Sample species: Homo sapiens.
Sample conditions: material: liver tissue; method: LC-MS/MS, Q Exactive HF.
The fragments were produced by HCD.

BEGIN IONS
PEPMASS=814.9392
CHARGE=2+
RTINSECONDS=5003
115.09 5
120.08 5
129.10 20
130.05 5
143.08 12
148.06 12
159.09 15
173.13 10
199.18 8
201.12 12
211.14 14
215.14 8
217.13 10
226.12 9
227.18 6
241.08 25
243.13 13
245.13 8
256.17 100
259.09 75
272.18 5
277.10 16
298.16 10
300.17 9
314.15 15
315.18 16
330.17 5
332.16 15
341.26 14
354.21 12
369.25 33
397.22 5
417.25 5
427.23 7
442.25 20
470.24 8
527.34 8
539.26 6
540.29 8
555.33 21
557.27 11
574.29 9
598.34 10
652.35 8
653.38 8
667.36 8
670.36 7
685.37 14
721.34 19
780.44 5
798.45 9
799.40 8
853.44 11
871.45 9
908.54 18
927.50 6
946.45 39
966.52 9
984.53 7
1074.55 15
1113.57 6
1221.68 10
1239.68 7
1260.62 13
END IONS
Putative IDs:
1. AAILWKPGAPFSIEE: confident, 99%
PTMs: none; Elemental formula: C78H117N17O21; Explained intensity: 72%; Bond coverage: 9 of 14; Protein: Alcohol dehydrogenase 6 (ADH6, P28332); Location: 12-26; Organism: Homo sapiens; Measured neutral mass: 1627.864 Da
Peak identities: a2 115.09 | imm F 120.08 | y1-H2O 130.05 | b2 143.08 | y1 148.06 | imm W 159.09 | int. SI-CO 173.13 | int. IL-CO 199.18 | int. SI 201.12 | int. IE-CO 215.14 | int. PF-CO 217.13 | int. PGA 226.12 | int. IL 227.18 | int. IE 243.13 | int. PF 245.13 | b3 256.17 | y2-H2O 259.09 | int. LW-CO 272.18 | y2 277.10 | int. LW 300.17 | int. PFS-H2O 314.15 | int. WK 315.18 | int. SIE 330.17 | int. PFS 332.16 | a4 341.26 | int. KPGA 354.21 | b4 369.25 | int. PGAPF 470.24 | a5 527.34 | b5 555.33 | int. PGAPFS 557.27 | int. PFSIE 574.29 | y6 721.34 | b9 908.54 | y9 946.45 | y10 1074.55 | b12-H2O 1221.68 | b12 1239.68 | y11 1260.62